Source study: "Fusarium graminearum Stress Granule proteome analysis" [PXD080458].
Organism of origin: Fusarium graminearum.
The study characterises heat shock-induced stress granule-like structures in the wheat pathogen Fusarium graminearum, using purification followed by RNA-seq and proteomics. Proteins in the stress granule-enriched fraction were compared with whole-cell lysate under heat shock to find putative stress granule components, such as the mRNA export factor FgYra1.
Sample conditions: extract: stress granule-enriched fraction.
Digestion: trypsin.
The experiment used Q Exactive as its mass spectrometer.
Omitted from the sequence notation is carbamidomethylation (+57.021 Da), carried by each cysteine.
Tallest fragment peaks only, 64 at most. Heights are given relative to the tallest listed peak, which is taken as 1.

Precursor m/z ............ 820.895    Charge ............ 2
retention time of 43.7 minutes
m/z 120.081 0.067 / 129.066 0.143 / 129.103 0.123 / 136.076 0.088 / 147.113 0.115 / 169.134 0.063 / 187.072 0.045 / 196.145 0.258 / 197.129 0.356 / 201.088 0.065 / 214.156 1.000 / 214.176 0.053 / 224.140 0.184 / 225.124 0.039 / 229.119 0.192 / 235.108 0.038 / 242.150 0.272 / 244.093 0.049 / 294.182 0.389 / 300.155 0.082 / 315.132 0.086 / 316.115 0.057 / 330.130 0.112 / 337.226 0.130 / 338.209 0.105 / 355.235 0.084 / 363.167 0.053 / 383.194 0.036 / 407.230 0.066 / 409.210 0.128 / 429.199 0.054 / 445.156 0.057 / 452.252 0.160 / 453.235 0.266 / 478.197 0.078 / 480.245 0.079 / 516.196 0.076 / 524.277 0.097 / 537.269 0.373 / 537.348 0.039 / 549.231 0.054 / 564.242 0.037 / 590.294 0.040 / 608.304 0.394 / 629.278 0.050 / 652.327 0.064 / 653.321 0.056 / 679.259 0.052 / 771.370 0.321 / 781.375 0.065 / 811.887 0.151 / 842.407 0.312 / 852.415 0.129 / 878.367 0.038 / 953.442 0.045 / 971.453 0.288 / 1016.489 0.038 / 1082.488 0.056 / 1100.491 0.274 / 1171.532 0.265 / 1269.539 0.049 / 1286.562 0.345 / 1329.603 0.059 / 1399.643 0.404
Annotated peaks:
mz,ion
120.081,imm. F
129.066,internal AG
129.103,y1-H2O
136.076,imm. Y
147.113,y1
187.072,internal DA
201.088,internal AE
214.156,a2
224.140,b2-H2O
225.124,b2-NH3
229.119,internal LD
235.108,internal AY
242.150,b2
244.093,internal GAD
294.182,y2
300.155,internal LDA
315.132,internal AGAD
316.115,internal DAE
330.130,internal AEE
337.226,b3-H2O
338.209,b3-NH3
355.235,b3
363.167,internal AYAG
409.210,y3
429.199,internal LDAE
445.156,internal DAEE
452.252,b4-H2O
453.235,b4-NH3
480.245,y4
524.277,b5-NH3
537.269,y5
590.294,y6-H2O
608.304,y6
652.327,b6-H2O
653.321,b6-NH3
771.370,y7
781.375,b7-H2O
811.887,precursor-H2O^2+
842.407,y8
852.415,b8-H2O
953.442,y9-H2O
971.453,y9
1082.488,y10-H2O
1100.491,y10
1171.532,y11
1269.539,y12-NH3
1286.562,y12
1329.603,b13-H2O
1399.643,y13
Peptide: QILDAEEAYAGADFK
Est. probability: 99%
Modifications: none
Elemental formula: C73H109N17O26
Calculated monoisotopic mass: 1639.7730 Da
Intensity explained: 86%
Bond coverage: 13 of 14
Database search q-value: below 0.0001
From protein: Replication factor A protein 2 (FUG_LOCUS462767, A0A2H3FD84)
Protein's organism: Gibberella zeae
Stretches of unproven order: Q1-I2